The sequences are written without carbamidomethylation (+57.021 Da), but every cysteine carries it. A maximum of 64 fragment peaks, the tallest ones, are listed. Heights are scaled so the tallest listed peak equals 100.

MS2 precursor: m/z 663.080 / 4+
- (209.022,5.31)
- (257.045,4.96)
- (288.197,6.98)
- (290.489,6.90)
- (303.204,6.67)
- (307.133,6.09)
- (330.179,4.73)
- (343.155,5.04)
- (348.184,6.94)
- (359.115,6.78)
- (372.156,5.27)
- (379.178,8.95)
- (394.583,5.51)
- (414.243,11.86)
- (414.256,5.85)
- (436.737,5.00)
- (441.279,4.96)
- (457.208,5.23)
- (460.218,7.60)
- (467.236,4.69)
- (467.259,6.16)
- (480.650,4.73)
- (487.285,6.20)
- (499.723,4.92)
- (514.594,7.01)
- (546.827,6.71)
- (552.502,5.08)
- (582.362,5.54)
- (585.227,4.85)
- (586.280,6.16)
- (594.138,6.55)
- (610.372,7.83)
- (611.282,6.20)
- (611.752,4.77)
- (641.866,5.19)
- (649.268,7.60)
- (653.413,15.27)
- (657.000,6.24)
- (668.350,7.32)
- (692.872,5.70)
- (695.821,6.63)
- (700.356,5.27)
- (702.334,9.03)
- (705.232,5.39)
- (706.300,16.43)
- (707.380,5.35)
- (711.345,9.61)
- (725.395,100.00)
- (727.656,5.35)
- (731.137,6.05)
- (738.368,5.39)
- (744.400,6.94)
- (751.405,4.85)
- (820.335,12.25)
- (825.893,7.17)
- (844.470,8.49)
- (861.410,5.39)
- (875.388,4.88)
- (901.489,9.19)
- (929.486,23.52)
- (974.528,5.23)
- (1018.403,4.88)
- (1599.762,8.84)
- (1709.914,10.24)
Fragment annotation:
| m/z | ion |
|---|---|
| 348.184 | y3+ +NSK |
| 649.268 | y6+ +GDE |
| 706.300 | y7+ +G |
| 820.335 | y8+ +N |
| 414.243 | b4+ |
| 610.372 | b6+ +PV |
| 725.395 | b7+ +D |
| 436.737 | b8++ +F |
| 929.486 | b9+ +G |
| 330.179 | y3-H2O+ |
| 1018.403 | y10-NH3+ |
| 707.380 | b7-H2O+ |
| 901.489 | a9+ |
Proposed sequence: SGLRPVDFGAGTSKLQNTNGGDENSK (prob. 0.90)
Mods: none | Elemental formula: C109H177N35O42 | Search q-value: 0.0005 | Source protein: Regulatory protein SWI6 (SWI6, P09959) | Residues: 502-527 | Neutral mass: 2648.291 Da

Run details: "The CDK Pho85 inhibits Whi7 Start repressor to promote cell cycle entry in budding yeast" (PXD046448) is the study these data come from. Derived from Saccharomyces cerevisiae. Phosphoproteomics of budding yeast comparing wild-type and pho85 deletion cells expressing GAL1-driven WHI7-HA induced with beta-estradiol. Whi7 was immunoprecipitated and phosphopeptides were enriched to find Pho85-dependent phosphorylation. Sample details: genotype: wild type; method: TiO2 phospho enrichment, timsTOF Flex ddaPASEF. Peptides were generated by digestion with trypsin.